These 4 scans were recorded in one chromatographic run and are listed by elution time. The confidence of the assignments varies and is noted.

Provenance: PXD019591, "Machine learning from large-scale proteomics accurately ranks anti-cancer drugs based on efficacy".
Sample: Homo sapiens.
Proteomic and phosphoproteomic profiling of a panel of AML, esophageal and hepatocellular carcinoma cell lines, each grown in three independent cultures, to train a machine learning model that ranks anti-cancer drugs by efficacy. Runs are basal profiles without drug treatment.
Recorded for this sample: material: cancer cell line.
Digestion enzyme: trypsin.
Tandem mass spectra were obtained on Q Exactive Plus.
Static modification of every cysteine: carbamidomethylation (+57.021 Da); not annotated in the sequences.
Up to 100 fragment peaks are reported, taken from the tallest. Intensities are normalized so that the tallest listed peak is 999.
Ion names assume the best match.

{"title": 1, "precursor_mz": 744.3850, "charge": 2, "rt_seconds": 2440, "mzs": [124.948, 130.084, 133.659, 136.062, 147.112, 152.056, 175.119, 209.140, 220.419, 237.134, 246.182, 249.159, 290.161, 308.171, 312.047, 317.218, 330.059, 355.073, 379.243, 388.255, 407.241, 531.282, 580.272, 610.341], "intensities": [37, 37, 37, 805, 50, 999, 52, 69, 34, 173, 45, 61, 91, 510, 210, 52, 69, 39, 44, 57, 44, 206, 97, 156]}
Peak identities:
mz,ion
147.11,y1
246.18,y2
317.22,y3
388.26,y4
308.17,b3
407.24,b4
130.08,y1-NH3
610.34,y13-H3PO4^2+
290.16,b3-H2O
379.24,a4
Assignment: AVHVSGS[Phospho]PTALAAVK, 55%; AVHVS[Phospho]GSPTALAAVK, 30%; AVHVSGSPT[Phospho]ALAAVK, 10%
Observed mass: 1486.755 Da

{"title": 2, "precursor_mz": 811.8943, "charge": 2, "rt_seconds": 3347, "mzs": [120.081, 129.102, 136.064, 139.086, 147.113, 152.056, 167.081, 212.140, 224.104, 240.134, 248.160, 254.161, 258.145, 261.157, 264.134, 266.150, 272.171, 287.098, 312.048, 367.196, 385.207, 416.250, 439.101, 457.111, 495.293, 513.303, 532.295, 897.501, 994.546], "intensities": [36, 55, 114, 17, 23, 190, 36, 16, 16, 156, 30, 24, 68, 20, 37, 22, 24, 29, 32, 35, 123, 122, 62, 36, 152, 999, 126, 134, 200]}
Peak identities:
mz,ion
147.11,y1
248.16,y2
416.25,y4
513.30,y5
897.50,y9
258.15,b3
129.10,y1-H2O
495.29,y5-H2O
532.30,y11-H3PO4^2+
240.13,b3-H2O
261.16,internal LF
266.15,internal PPA
367.20,internal PPAT
385.21,internal PTSV
120.08,imm F
Assignment: GSLFGS[Phospho]PPTSVPPATK, 99%
Chemical formula: C70H112N17O25P
Theoretical neutral mass: 1621.7753 Da
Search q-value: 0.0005
Observed mass: 1621.774 Da

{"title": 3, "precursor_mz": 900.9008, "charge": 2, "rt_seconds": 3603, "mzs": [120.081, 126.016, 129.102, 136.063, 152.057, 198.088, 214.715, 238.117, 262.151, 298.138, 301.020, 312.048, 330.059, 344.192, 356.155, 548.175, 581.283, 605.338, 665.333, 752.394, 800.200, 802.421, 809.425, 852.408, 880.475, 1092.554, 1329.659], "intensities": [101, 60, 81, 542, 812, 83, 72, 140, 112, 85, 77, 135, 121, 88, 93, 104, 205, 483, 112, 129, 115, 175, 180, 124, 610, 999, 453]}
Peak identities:
mz,ion
262.15,y2
605.34,y5
752.39,y6
809.43,y7
880.48,y8
1092.55,y10
344.19,y3-NH3
581.28,y11-H3PO4^2+
1329.66,y13-H3PO4
665.33,y13-H3PO4^2+
356.16,b4-H2O
548.18,internal PAS[Phospho]PD
120.08,imm F
Assignment: TGTNPAS[Phospho]PDAGFPFVSR, 99%
Chemical formula: C76H114N21O28P
Theoretical neutral mass: 1799.7880 Da
Observed mass: 1799.787 Da

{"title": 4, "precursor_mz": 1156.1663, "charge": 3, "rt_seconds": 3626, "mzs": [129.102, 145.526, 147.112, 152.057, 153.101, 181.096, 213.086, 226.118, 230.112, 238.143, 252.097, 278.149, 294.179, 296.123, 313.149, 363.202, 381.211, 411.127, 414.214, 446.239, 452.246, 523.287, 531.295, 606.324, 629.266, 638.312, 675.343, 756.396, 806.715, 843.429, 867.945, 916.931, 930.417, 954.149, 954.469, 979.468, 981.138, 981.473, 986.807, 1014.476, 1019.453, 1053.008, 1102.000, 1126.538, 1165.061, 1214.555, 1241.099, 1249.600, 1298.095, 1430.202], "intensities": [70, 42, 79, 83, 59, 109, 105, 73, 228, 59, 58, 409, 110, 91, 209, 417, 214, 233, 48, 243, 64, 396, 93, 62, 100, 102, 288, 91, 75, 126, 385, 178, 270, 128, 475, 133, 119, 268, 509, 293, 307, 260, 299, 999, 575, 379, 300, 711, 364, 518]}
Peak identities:
mz,ion
147.11,y1
294.18,y2
381.21,y3
452.25,y4
523.29,y5
638.31,y6
930.42,y8
1126.54,y10
1102.00,y19^2+
1214.56,y21^2+
1019.45,y27^3+
230.11,b2
411.13,b3
129.10,y1-H2O
363.20,y3-H2O
1053.01,y19-H3PO4^2+
1249.60,y23-H3PO4^2+
213.09,b2-NH3
313.15,b3-H3PO4
606.32,b6-H3PO4
226.12,internal PQ
629.27,internal PPVS[Phospho]PA
Assignment: TQT[Phospho]PPVS[Phospho]PAPQPTEERLPSS[Phospho]PVYEDAASFK, 65%; TQT[Phospho]PPVS[Phospho]PAPQPTEERLPS[Phospho]SPVYEDAASFK, 15%; TQT[Phospho]PPVS[Phospho]PAPQPT[Phospho]EERLPSSPVYEDAASFK, 10%
Observed mass: 3465.477 Da